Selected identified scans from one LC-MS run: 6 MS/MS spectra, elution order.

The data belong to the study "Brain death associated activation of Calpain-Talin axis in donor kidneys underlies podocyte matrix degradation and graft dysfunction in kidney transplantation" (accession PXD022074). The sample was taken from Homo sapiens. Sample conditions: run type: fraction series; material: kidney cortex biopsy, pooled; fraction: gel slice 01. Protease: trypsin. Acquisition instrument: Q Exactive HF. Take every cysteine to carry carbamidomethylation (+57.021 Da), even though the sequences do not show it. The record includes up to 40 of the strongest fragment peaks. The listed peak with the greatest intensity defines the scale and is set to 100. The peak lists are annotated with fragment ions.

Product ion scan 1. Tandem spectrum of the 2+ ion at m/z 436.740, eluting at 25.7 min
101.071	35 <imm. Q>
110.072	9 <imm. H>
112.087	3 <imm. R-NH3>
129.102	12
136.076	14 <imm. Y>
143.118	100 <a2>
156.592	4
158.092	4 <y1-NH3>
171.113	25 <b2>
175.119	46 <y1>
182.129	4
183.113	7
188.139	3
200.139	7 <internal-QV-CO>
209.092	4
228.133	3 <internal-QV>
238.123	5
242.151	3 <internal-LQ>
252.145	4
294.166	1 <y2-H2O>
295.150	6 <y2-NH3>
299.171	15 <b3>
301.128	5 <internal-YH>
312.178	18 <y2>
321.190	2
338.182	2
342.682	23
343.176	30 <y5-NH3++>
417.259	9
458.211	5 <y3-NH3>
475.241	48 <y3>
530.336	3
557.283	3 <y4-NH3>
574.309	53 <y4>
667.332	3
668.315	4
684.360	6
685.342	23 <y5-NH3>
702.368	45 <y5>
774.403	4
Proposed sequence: GLQVYHR (almost certain, 99%)
Bonds covered: 5 of 6; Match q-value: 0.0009; Organism: Homo sapiens

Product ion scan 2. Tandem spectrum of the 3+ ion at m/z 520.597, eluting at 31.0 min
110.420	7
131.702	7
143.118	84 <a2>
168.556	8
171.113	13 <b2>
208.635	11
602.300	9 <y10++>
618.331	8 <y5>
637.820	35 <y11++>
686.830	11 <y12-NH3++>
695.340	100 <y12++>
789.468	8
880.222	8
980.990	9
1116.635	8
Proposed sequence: AVDATREAQELNSR (highly likely, 90%)
Bonds covered: 4 of 13; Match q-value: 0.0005; Organism: Homo sapiens

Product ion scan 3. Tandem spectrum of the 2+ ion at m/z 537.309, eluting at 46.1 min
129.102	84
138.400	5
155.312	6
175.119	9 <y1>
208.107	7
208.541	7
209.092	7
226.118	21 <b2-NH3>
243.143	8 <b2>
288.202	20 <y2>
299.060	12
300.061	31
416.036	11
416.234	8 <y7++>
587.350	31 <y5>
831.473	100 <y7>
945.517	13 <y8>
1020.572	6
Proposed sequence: KNPFGIEIR (almost certain, 99%)
Bonds covered: 5 of 8; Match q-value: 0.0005; Organism: Homo sapiens

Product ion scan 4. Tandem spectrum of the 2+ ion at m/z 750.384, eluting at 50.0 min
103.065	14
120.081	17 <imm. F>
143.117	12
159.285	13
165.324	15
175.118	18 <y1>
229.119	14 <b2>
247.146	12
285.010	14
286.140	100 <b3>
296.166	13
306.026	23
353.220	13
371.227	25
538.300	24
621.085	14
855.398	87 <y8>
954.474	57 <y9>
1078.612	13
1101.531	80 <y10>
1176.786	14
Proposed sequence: LDGLFVSDLNGGHR (highly likely, 90%)
Bonds covered: 6 of 13; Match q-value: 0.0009; Organism: Homo sapiens

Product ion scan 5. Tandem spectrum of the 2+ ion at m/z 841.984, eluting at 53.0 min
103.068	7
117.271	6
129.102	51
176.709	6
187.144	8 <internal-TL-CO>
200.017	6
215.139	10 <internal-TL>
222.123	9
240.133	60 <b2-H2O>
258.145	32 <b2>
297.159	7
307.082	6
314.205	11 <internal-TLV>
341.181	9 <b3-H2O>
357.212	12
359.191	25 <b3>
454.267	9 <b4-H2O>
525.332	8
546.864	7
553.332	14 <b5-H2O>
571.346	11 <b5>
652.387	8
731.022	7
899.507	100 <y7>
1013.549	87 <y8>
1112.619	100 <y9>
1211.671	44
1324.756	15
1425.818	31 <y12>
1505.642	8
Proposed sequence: EKTLVVNPWLTQVR (highly likely, 90%)
Bonds covered: 5 of 13; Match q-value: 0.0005; Organism: Homo sapiens

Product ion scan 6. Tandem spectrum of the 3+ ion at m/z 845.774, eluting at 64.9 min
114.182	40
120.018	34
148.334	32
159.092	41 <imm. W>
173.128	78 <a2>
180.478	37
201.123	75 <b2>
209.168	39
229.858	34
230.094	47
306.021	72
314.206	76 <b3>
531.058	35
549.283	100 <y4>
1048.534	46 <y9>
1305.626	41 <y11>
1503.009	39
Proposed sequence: TVIVQDKIFWPCGLTIDYPNR (highly likely, 90%)
Bonds covered: 5 of 20; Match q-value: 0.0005; Organism: Homo sapiens